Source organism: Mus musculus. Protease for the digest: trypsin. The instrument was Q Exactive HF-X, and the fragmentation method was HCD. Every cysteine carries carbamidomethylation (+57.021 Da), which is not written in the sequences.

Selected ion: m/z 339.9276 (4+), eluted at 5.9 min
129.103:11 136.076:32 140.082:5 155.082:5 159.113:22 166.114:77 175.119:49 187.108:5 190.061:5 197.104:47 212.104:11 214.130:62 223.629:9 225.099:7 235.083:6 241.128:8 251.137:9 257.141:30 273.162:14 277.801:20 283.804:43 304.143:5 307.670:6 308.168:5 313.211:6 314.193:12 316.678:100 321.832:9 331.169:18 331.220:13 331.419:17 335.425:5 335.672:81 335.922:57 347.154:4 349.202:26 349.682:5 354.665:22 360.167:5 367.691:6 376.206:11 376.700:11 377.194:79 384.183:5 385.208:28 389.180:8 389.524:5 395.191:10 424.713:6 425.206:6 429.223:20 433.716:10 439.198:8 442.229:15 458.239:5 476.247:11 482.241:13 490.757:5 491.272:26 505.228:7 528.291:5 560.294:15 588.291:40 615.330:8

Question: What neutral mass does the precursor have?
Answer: Computed: 1355.681 Da. Method: (m/z − 1.00728) × 4.

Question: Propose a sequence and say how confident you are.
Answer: GRYPNHSVDRR
Reliability: 0.99

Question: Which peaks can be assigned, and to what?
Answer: 136.076 [Imm-Y], 159.113 [internal-SV-28], 166.114 [y2^2+], 175.119 [y1], 187.108 [internal-SV], 197.104 [b2-17], 212.104 [internal-PN], 214.130 [b2], 223.629 [y3^2+], 225.099 [internal-HS], 257.141 [y6^3+], 273.162 [y4^2+], 307.670 [y5-18^2+], 308.168 [y5-17^2+], 313.211 [y2-18], 314.193 [y2-17], 316.678 [y5^2+], 331.220 [y2], 335.425 [precursor-18^4+], 335.672 [precursor-17^4+], 335.922 [precursor-17^4+ 13C], 349.202 [a3], 354.665 [b6-17^2+], 360.167 [b3-17], 376.206 [y6-18^2+], 377.194 [b3], 385.208 [y6^2+], 429.223 [y3-17], 433.716 [y7-17^2+], 439.198 [internal-HSVD], 442.229 [y7^2+], 458.239 [internal-SVDR], 482.241 [y8-17^2+], 490.757 [y8^2+], 505.228 [b9-17^2+], 528.291 [y4-17], 560.294 [a5], 588.291 [b5]

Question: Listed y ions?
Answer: y1, y2, y3, y4, y5, y6, y7 and y8.

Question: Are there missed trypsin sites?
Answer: 2, located after R2 and R10.

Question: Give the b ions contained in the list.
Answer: b2, b3 and b5.

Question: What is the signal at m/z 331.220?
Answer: The signal at m/z 331.220 is annotated y2: the last 2 residues (RR), charge 1+.